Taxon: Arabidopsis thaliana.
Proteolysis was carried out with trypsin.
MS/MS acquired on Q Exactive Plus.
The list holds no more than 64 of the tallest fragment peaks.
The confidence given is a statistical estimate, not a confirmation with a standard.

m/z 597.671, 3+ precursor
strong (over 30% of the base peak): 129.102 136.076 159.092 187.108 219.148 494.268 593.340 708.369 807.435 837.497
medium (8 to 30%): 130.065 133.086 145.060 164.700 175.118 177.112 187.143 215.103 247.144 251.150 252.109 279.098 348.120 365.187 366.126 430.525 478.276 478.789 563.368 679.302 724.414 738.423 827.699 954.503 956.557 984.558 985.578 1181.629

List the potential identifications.
VFLLHNLFVDVATFR, probability 99%

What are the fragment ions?
175.118: y1
494.268: y4
593.340: y5
708.369: y6
807.435: y7
954.503: y8
1181.629: y10
247.144: b2
724.414: b6
837.497: b7
984.558: b8
219.148: a2
187.108: internal VD-CO
215.103: internal VD
251.150: internal LH
252.109: internal HN
478.276: internal LLHN